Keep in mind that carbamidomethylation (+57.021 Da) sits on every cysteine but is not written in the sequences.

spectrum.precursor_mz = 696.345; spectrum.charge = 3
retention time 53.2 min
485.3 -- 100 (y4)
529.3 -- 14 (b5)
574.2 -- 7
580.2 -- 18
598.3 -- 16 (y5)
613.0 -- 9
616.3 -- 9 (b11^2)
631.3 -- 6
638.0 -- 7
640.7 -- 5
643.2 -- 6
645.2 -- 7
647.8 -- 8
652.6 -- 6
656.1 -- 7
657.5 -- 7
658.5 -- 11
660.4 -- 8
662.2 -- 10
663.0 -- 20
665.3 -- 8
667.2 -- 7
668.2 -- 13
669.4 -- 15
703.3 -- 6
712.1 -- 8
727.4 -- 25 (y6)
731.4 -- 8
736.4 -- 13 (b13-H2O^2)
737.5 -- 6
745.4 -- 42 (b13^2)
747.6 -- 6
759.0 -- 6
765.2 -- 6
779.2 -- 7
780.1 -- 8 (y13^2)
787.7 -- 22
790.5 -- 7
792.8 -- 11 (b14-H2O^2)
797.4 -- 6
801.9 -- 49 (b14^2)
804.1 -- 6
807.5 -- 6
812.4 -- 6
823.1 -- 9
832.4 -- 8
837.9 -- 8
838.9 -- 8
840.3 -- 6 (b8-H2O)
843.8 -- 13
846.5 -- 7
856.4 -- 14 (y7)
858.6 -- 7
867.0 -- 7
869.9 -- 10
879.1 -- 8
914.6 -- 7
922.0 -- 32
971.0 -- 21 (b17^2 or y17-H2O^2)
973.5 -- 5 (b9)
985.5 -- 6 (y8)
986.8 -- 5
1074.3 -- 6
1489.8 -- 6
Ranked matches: {"KIMGVEEADEEEEIPQLK": "secure"}
Chemical formula: C89H147N21O34S; Calculated monoisotopic mass: 2086.0140 Da; Intensity explained: 44%; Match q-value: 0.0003; Species: Mus musculus; Measured neutral mass: 2086.013 Da; Stretches of unproven order: K1-V5, E6-D9, P15-K18

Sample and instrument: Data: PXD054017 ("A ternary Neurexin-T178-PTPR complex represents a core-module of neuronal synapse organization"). The study covers Mus musculus and Rattus norvegicus. Sample details: material: brain membrane fraction; treatment: affinity purification with anti-TAFA2; method: Orbitrap Elite, CID top10. Digestion: trypsin. These are CID spectra. Fragment masses are of low resolution, good to about 0.5 m/z.